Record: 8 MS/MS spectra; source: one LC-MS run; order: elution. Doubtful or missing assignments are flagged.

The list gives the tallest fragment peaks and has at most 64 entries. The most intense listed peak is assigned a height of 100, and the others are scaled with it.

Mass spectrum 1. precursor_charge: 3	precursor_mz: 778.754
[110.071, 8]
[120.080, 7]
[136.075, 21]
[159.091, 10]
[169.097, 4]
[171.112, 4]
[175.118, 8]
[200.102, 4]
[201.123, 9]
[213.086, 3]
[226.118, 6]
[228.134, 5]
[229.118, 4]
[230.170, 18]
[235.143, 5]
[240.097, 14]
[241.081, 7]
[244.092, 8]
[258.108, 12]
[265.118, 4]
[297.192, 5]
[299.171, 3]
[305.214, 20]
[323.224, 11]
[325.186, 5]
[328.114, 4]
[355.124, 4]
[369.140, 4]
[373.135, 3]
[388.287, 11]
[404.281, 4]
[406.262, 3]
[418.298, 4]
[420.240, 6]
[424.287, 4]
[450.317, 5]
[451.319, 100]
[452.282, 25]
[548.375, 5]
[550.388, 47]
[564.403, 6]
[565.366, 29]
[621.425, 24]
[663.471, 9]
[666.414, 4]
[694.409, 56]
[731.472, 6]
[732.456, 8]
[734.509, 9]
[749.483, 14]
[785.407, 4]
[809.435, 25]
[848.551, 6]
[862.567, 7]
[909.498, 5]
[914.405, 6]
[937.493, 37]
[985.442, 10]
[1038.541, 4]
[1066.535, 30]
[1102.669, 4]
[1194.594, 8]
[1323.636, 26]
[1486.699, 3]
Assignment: (+304.21)-FLEN(+0.98)QEQEYVQAVK(+304.21) [0.99]
Modified residues: a TMTpro tag on the N-terminus, deamidation on N4 and a TMTpro tag on K14; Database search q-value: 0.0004; Precursor neutral mass: 2333.240 Da
Ion assignments:
[110.071, 8] unknown
[120.080, 7] immonium F
[136.075, 21] immonium Y
[159.091, 10] unknown
[169.097, 4] unknown
[171.112, 4] int AV
[175.118, 8] unknown
[200.102, 4] int QA
[201.123, 9] unknown
[213.086, 3] unknown
[226.118, 6] unknown
[228.134, 5] int VQ
[229.118, 4] unknown
[230.170, 18] unknown
[235.143, 5] unknown
[240.097, 14] int QE-18
[241.081, 7] unknown
[244.092, 8] int N(+0.98)Q
[258.108, 12] int QE
[265.118, 4] unknown
[297.192, 5] unknown
[299.171, 3] int VQA
[305.214, 20] tag ion
[323.224, 11] unknown
[325.186, 5] unknown
[328.114, 4] unknown
[355.124, 4] int EN(+0.98)Q-18
[369.140, 4] unknown
[373.135, 3] int EN(+0.98)Q
[388.287, 11] unknown
[404.281, 4] unknown
[406.262, 3] unknown
[418.298, 4] unknown
[420.240, 6] unknown
[424.287, 4] a1
[450.317, 5] unknown
[451.319, 100] y1
[452.282, 25] b1
[548.375, 5] unknown
[550.388, 47] y2
[564.403, 6] unknown
[565.366, 29] b2
[621.425, 24] y3
[663.471, 9] unknown
[666.414, 4] a3
[694.409, 56] b3
[731.472, 6] y4-18
[732.456, 8] y4-17
[734.509, 9] unknown
[749.483, 14] y4
[785.407, 4] unknown
[809.435, 25] b4
[848.551, 6] y5
[862.567, 7] unknown
[909.498, 5] a5
[914.405, 6] unknown
[937.493, 37] b5
[985.442, 10] unknown
[1038.541, 4] a6
[1066.535, 30] b6
[1102.669, 4] unknown
[1194.594, 8] b7
[1323.636, 26] b8
[1486.699, 3] b9

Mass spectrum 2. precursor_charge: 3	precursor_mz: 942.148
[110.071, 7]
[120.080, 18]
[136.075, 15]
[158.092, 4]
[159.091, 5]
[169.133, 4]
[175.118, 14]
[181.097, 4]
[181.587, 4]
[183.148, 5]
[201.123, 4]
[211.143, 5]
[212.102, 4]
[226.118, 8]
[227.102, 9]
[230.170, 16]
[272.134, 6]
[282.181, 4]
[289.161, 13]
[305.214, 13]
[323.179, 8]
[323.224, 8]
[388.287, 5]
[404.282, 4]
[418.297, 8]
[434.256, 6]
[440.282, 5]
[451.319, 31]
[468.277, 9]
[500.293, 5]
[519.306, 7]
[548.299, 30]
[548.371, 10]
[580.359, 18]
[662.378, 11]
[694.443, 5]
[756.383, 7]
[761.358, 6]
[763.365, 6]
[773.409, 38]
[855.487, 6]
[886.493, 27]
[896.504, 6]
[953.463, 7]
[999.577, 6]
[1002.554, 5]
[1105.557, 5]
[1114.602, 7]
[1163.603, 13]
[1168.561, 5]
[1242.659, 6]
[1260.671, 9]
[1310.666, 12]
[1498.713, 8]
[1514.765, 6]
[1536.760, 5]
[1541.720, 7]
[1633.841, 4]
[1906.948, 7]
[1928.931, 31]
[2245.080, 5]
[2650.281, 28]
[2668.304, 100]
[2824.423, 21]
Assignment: (+304.21)-YILSDSSPVPEFPLAYLTSENR and a sodium ion in place of a proton (+21.982 Da), position not fixed by the fragments [0.40] / anything else [0.60]
Precursor neutral mass: 2823.422 Da
Ion assignments:
[110.071, 7] unknown
[120.080, 18] immonium F
[136.075, 15] immonium Y
[158.092, 4] y1-17
[159.091, 5] unknown
[169.133, 4] unknown
[175.118, 14] y1
[181.097, 4] unknown
[181.587, 4] unknown
[183.148, 5] unknown
[201.123, 4] unknown
[211.143, 5] unknown
[212.102, 4] unknown
[226.118, 8] unknown
[227.102, 9] unknown
[230.170, 16] unknown
[272.134, 6] y2-17
[282.181, 4] int PLA
[289.161, 13] y2
[305.214, 13] tag ion
[323.179, 8] unknown
[323.224, 8] unknown
[388.287, 5] unknown
[404.282, 4] unknown
[418.297, 8] unknown
[434.256, 6] unknown
[440.282, 5] a1
[451.319, 31] unknown
[468.277, 9] b1
[500.293, 5] unknown
[519.306, 7] unknown
[548.299, 30] unknown
[548.371, 10] unknown
[580.359, 18] unknown
[662.378, 11] unknown
[694.443, 5] b3
[756.383, 7] unknown
[761.358, 6] unknown
[763.365, 6] unknown
[773.409, 38] unknown
[855.487, 6] unknown
[886.493, 27] unknown
[896.504, 6] b5
[953.463, 7] y8
[999.577, 6] unknown
[1002.554, 5] unknown
[1105.557, 5] unknown
[1114.602, 7] unknown
[1163.603, 13] y10
[1168.561, 5] unknown
[1242.659, 6] unknown
[1260.671, 9] unknown
[1310.666, 12] y11
[1498.713, 8] unknown
[1514.765, 6] b11
[1536.760, 5] unknown
[1541.720, 7] y13-17
[1633.841, 4] unknown
[1906.948, 7] unknown
[1928.931, 31] y17
[2245.080, 5] unknown
[2650.281, 28] unknown
[2668.304, 100] unknown
[2824.423, 21] precursor

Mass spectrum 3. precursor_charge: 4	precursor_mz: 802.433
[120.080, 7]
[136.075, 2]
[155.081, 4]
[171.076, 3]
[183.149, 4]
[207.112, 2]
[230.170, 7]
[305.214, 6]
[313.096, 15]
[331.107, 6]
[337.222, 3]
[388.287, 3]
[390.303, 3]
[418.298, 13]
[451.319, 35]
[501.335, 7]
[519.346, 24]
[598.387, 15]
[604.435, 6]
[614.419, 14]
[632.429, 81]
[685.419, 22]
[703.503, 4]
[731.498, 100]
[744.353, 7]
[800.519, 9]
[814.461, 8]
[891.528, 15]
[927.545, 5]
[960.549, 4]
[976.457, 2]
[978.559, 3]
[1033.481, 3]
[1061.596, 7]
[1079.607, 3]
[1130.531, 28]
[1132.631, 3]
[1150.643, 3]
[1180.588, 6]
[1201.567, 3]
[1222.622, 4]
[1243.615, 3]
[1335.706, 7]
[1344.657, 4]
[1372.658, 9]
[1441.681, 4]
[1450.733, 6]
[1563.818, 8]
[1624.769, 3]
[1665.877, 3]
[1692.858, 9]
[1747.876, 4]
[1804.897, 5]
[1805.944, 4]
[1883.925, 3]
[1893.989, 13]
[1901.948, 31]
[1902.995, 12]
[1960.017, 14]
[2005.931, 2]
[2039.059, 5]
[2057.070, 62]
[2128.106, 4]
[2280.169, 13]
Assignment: (+304.21)-LTLVC(+57.02)STAPGPLELDLTGDLESFK(+304.21) with a sodium ion in place of a proton (+21.982 Da); the site is not settled [0.90]
Precursor neutral mass: 3205.703 Da
Ion assignments:
[120.080, 7] immonium F
[136.075, 2] unknown
[155.081, 4] int PG
[171.076, 3] unknown
[183.149, 4] unknown
[207.112, 2] unknown
[230.170, 7] unknown
[305.214, 6] tag ion
[313.096, 15] unknown
[331.107, 6] unknown
[337.222, 3] unknown
[388.287, 3] unknown
[390.303, 3] a1
[418.298, 13] b1
[451.319, 35] y1
[501.335, 7] b2-18
[519.346, 24] b2
[598.387, 15] y2
[604.435, 6] a3
[614.419, 14] b3-18
[632.429, 81] b3
[685.419, 22] y3
[703.503, 4] a4
[731.498, 100] b4
[744.353, 7] unknown
[800.519, 9] unknown
[814.461, 8] y4
[891.528, 15] b5
[927.545, 5] y5
[960.549, 4] b6-18
[976.457, 2] unknown
[978.559, 3] b6
[1033.481, 3] unknown
[1061.596, 7] b7-18
[1079.607, 3] b7
[1130.531, 28] unknown
[1132.631, 3] b8-18
[1150.643, 3] b8
[1180.588, 6] unknown
[1201.567, 3] unknown
[1222.622, 4] unknown
[1243.615, 3] unknown
[1335.706, 7] unknown
[1344.657, 4] unknown
[1372.658, 9] unknown
[1441.681, 4] unknown
[1450.733, 6] y10
[1563.818, 8] y11
[1624.769, 3] unknown
[1665.877, 3] unknown
[1692.858, 9] y12
[1747.876, 4] unknown
[1804.897, 5] unknown
[1805.944, 4] y13
[1883.925, 3] unknown
[1893.989, 13] b15
[1901.948, 31] unknown
[1902.995, 12] y14
[1960.017, 14] y15
[2005.931, 2] unknown
[2039.059, 5] y16-18
[2057.070, 62] y16
[2128.106, 4] y17
[2280.169, 13] b19

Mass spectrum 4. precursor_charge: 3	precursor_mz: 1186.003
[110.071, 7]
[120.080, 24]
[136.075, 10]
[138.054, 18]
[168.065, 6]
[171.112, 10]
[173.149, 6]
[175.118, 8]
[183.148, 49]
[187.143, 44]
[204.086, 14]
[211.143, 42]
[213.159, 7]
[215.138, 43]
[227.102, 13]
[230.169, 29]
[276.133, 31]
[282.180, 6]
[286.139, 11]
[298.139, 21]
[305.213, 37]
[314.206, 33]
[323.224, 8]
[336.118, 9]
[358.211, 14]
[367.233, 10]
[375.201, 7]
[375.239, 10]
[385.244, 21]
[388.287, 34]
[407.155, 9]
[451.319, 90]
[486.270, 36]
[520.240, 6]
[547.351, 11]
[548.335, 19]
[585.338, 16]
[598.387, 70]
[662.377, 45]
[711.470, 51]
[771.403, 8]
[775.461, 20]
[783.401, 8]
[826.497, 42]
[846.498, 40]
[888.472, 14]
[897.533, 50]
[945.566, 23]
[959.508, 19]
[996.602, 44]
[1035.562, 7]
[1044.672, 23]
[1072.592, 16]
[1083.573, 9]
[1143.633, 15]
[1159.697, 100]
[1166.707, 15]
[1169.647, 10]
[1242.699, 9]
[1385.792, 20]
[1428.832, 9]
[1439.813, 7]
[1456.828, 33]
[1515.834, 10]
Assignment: TIVAINK(+304.21)DPEAPIFQVADYGIVADLFK(+304.21) [0.99]
Modified residues: a TMTpro tag on K7 and a TMTpro tag on K27; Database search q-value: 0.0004; Precursor neutral mass: 3554.987 Da
Ion assignments:
[110.071, 7] unknown
[120.080, 24] immonium F
[136.075, 10] immonium Y
[138.054, 18] unknown
[168.065, 6] unknown
[171.112, 10] int VA
[173.149, 6] unknown
[175.118, 8] unknown
[183.148, 49] int PI-28
[187.143, 44] a2
[204.086, 14] unknown
[211.143, 42] int PI
[213.159, 7] int IV
[215.138, 43] b2
[227.102, 13] int PE
[230.169, 29] unknown
[276.133, 31] int FQ
[282.180, 6] int API
[286.139, 11] int VAD
[298.139, 21] int PEA
[305.213, 37] tag ion
[314.206, 33] b3
[323.224, 8] unknown
[336.118, 9] int DYG
[358.211, 14] int PIF
[367.233, 10] b4-18
[375.201, 7] int FQV
[375.239, 10] unknown
[385.244, 21] b4
[388.287, 34] unknown
[407.155, 9] int ADYG
[451.319, 90] y1
[486.270, 36] int PIFQ
[520.240, 6] unknown
[547.351, 11] int NK(+304.21)
[548.335, 19] int K(+304.21)D
[585.338, 16] int PIFQV
[598.387, 70] y2
[662.377, 45] int NK(+304.21)D
[711.470, 51] y3
[771.403, 8] unknown
[775.461, 20] int INK(+304.21)D
[783.401, 8] unknown
[826.497, 42] y4
[846.498, 40] unknown
[888.472, 14] unknown
[897.533, 50] y5
[945.566, 23] unknown
[959.508, 19] unknown
[996.602, 44] y6
[1035.562, 7] unknown
[1044.672, 23] b7
[1072.592, 16] unknown
[1083.573, 9] unknown
[1143.633, 15] unknown
[1159.697, 100] b8
[1166.707, 15] y8
[1169.647, 10] unknown
[1242.699, 9] unknown
[1385.792, 20] b10
[1428.832, 9] a11
[1439.813, 7] b11-17
[1456.828, 33] b11
[1515.834, 10] y11

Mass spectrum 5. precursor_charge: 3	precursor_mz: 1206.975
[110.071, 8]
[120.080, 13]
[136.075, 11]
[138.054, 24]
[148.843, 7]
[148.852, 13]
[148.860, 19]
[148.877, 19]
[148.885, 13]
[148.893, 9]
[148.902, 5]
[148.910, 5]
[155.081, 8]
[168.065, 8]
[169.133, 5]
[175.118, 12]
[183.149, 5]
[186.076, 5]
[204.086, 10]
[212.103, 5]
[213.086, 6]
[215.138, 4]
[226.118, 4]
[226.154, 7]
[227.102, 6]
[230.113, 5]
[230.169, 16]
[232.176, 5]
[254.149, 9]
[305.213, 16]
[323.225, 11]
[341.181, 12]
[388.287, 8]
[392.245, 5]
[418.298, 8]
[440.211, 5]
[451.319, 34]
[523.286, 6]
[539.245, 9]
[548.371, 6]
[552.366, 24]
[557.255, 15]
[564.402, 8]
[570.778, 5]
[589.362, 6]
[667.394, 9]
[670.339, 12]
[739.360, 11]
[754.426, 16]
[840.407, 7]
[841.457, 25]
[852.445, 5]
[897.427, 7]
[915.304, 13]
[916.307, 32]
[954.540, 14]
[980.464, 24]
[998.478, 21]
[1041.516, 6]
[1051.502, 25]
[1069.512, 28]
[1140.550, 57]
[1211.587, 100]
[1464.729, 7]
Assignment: (+304.21)-SMSETGTAAAPGVSSELLSVAAQTLLSSDTK(+304.21) as its M+1 isotope [0.99]
Modified residues: a TMTpro tag on the N-terminus and a TMTpro tag on K31; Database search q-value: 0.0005; Precursor neutral mass: 3617.903 Da (M+1 peak)
Ion assignments:
[110.071, 8] unknown
[120.080, 13] unknown
[136.075, 11] unknown
[138.054, 24] unknown
[148.843, 7] unknown
[148.852, 13] unknown
[148.860, 19] unknown
[148.877, 19] unknown
[148.885, 13] unknown
[148.893, 9] unknown
[148.902, 5] unknown
[148.910, 5] unknown
[155.081, 8] int PG
[168.065, 8] unknown
[169.133, 5] unknown
[175.118, 12] unknown
[183.149, 5] unknown
[186.076, 5] unknown
[204.086, 10] unknown
[212.103, 5] int QT-18
[213.086, 6] unknown
[215.138, 4] int TL
[226.118, 4] int APG
[226.154, 7] unknown
[227.102, 6] unknown
[230.113, 5] int QT
[230.169, 16] unknown
[232.176, 5] unknown
[254.149, 9] int PGV
[305.213, 16] tag ion
[323.225, 11] unknown
[341.181, 12] int PGVS
[388.287, 8] unknown
[392.245, 5] b1
[418.298, 8] unknown
[440.211, 5] unknown
[451.319, 34] y1
[523.286, 6] b2
[539.245, 9] unknown
[548.371, 6] unknown
[552.366, 24] y2
[557.255, 15] int PGVSSE
[564.402, 8] unknown
[570.778, 5] unknown
[589.362, 6] unknown
[667.394, 9] y3
[670.339, 12] unknown
[739.360, 11] b4
[754.426, 16] y4
[840.407, 7] b5
[841.457, 25] y5
[852.445, 5] unknown
[897.427, 7] b6
[915.304, 13] unknown
[916.307, 32] unknown
[954.540, 14] y6
[980.464, 24] b7-18
[998.478, 21] b7
[1041.516, 6] a8
[1051.502, 25] b8-18
[1069.512, 28] b8
[1140.550, 57] b9
[1211.587, 100] b10
[1464.729, 7] b13

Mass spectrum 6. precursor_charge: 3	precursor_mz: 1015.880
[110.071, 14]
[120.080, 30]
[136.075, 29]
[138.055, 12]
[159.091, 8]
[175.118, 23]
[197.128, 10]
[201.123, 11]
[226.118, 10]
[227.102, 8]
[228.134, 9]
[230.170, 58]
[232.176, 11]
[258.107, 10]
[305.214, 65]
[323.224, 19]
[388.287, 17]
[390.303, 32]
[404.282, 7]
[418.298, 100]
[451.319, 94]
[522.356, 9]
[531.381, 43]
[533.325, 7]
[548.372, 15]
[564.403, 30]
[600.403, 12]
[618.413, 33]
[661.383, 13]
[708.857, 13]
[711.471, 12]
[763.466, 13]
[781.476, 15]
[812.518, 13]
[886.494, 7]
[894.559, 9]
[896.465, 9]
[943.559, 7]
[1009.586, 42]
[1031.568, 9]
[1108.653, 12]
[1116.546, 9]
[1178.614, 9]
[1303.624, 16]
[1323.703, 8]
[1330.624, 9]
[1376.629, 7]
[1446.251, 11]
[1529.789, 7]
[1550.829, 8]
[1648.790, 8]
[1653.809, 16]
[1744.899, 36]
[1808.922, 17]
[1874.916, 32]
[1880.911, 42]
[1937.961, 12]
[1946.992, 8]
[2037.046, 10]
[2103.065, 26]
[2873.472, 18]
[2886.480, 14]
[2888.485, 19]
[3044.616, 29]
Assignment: unidentified
Precursor neutral mass: 3044.618 Da

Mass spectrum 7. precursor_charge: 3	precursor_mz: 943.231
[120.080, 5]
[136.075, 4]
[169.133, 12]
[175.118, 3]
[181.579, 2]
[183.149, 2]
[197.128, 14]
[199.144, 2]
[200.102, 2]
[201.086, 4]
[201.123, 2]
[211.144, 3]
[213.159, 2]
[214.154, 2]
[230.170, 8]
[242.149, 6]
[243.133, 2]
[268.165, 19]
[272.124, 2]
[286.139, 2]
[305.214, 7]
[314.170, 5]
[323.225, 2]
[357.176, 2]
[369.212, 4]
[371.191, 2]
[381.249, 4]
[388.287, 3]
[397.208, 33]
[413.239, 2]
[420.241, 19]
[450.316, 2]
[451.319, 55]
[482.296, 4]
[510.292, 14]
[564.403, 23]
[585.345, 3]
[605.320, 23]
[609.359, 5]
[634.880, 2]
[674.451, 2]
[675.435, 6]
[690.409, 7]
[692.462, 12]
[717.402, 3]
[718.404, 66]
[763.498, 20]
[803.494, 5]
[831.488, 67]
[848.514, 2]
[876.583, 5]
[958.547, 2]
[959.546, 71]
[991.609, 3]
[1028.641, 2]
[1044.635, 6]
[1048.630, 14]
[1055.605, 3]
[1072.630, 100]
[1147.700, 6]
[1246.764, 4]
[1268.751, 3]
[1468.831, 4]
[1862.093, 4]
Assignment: (+304.21)-N(+0.98)GQLIQLPVAEIVVGDIAQIK(+304.21) [0.99]
Modified residues: a TMTpro tag on the N-terminus, deamidation on N1 and a TMTpro tag on K21; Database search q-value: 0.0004; Precursor neutral mass: 2826.671 Da
Ion assignments:
[120.080, 5] unknown
[136.075, 4] unknown
[169.133, 12] int PV-28
[175.118, 3] unknown
[181.579, 2] unknown
[183.149, 2] int LP-28
[197.128, 14] int PV
[199.144, 2] int VV
[200.102, 2] int AQ
[201.086, 4] int AE
[201.123, 2] unknown
[211.144, 3] int LP
[213.159, 2] int IV
[214.154, 2] int QL-28
[230.170, 8] unknown
[242.149, 6] int QL
[243.133, 2] int EI
[268.165, 19] int PVA
[272.124, 2] int VGD
[286.139, 2] int GDI
[305.214, 7] tag ion
[314.170, 5] int AEI
[323.225, 2] unknown
[357.176, 2] int GDIA
[369.212, 4] unknown
[371.191, 2] int VVGD
[381.249, 4] int LPVA
[388.287, 3] unknown
[397.208, 33] int PVAE
[413.239, 2] int VAEI
[420.241, 19] b1
[450.316, 2] unknown
[451.319, 55] y1
[482.296, 4] unknown
[510.292, 14] int PVAEI
[564.403, 23] y2
[585.345, 3] unknown
[605.320, 23] b3
[609.359, 5] int PVAEIV
[634.880, 2] unknown
[674.451, 2] y3-18
[675.435, 6] y3-17
[690.409, 7] a4
[692.462, 12] y3
[717.402, 3] unknown
[718.404, 66] b4
[763.498, 20] y4
[803.494, 5] a5
[831.488, 67] b5
[848.514, 2] unknown
[876.583, 5] y5
[958.547, 2] unknown
[959.546, 71] b6
[991.609, 3] y6
[1028.641, 2] unknown
[1044.635, 6] a7
[1048.630, 14] y7
[1055.605, 3] b7-17
[1072.630, 100] b7
[1147.700, 6] y8
[1246.764, 4] y9
[1268.751, 3] b9
[1468.831, 4] b11
[1862.093, 4] unknown

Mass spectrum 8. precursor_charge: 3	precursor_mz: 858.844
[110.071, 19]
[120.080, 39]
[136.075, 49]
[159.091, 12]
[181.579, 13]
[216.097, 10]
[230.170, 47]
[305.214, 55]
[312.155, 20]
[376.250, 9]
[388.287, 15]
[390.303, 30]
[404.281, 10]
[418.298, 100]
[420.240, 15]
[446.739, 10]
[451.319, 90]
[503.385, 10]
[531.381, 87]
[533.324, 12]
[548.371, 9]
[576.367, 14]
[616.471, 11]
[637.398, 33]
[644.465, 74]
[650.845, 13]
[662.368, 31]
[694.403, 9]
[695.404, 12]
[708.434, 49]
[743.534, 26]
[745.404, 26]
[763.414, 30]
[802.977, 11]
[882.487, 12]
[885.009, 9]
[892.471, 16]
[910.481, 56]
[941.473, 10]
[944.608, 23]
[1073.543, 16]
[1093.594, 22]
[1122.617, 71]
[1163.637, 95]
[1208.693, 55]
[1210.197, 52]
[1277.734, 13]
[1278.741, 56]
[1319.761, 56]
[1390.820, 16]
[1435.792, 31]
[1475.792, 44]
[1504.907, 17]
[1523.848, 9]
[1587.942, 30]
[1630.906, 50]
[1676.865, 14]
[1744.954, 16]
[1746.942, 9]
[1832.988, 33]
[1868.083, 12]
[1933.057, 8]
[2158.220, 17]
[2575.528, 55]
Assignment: (+304.21)-LLIVSNPVDILTYVAWK(+304.21) + a sodium ion in place of a proton (+21.982 Da) (site open) [0.90]
Precursor neutral mass: 2573.510 Da
Ion assignments:
[110.071, 19] unknown
[120.080, 39] unknown
[136.075, 49] immonium Y
[159.091, 12] immonium W
[181.579, 13] unknown
[216.097, 10] unknown
[230.170, 47] unknown
[305.214, 55] tag ion
[312.155, 20] unknown
[376.250, 9] unknown
[388.287, 15] unknown
[390.303, 30] a1
[404.281, 10] unknown
[418.298, 100] b1
[420.240, 15] unknown
[446.739, 10] unknown
[451.319, 90] y1
[503.385, 10] a2
[531.381, 87] b2
[533.324, 12] unknown
[548.371, 9] unknown
[576.367, 14] unknown
[616.471, 11] a3
[637.398, 33] y2
[644.465, 74] b3
[650.845, 13] unknown
[662.368, 31] unknown
[694.403, 9] unknown
[695.404, 12] unknown
[708.434, 49] y3
[743.534, 26] b4
[745.404, 26] unknown
[763.414, 30] unknown
[802.977, 11] unknown
[882.487, 12] unknown
[885.009, 9] unknown
[892.471, 16] unknown
[910.481, 56] unknown
[941.473, 10] unknown
[944.608, 23] b6
[1073.543, 16] unknown
[1093.594, 22] unknown
[1122.617, 71] unknown
[1163.637, 95] unknown
[1208.693, 55] unknown
[1210.197, 52] unknown
[1277.734, 13] b9
[1278.741, 56] unknown
[1319.761, 56] unknown
[1390.820, 16] b10
[1435.792, 31] unknown
[1475.792, 44] unknown
[1504.907, 17] unknown
[1523.848, 9] unknown
[1587.942, 30] unknown
[1630.906, 50] y11
[1676.865, 14] unknown
[1744.954, 16] y12
[1746.942, 9] unknown
[1832.988, 33] unknown
[1868.083, 12] unknown
[1933.057, 8] unknown
[2158.220, 17] unknown
[2575.528, 55] unknown

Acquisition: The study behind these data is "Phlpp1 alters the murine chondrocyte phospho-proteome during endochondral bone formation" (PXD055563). The sample analysed here came from Mus musculus. Sample conditions: material: chondrocytes; extract: total protein (unenriched); fraction: 10. Proteolytic enzyme: trypsin. Spectra from Orbitrap Fusion Lumos.